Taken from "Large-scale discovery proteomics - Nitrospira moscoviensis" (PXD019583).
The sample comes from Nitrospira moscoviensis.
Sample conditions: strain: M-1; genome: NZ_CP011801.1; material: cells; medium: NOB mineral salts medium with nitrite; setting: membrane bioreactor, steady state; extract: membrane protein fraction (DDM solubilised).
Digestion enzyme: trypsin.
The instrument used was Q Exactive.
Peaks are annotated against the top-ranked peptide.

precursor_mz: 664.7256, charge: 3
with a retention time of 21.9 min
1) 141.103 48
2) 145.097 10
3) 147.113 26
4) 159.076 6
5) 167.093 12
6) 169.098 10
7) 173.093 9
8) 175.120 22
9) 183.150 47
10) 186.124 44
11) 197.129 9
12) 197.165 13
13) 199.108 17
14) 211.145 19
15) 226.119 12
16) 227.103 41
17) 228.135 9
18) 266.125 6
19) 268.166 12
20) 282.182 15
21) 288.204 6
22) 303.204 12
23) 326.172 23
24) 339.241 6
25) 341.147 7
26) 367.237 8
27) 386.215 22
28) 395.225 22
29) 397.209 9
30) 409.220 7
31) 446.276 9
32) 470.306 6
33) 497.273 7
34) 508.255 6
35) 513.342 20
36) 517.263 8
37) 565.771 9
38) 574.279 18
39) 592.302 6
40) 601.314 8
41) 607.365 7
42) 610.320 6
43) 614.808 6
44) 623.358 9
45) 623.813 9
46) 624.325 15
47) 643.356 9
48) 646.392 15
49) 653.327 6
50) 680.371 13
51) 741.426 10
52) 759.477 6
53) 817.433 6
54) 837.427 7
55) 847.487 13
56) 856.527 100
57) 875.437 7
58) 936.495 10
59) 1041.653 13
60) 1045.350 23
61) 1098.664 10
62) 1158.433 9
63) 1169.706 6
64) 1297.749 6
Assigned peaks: 175.120: y1 +R; 288.204: y2 +L; 446.276: y4 +SA; 646.392: y6 +SI; 759.477: y7 +L; 856.527: y8 +P; 1041.653: y10 +GK; 1169.706: y11 +Q; 1297.749: y13 +GA; 847.487: y17^2+; 282.182: b2-NH3; 141.103: b2-H2O^2+; 228.135: VAG internal; 326.172: PEV internal; 339.241: KPL internal; 397.209: PEVA internal
Best candidate: K[Carbamidomethyl]LPEVAGAQGKPLSISALR [tentative]; [Carbamidomethyl]-KLPEVAGAQGKPLSISALR [doubtful]
The fragments leave the site open.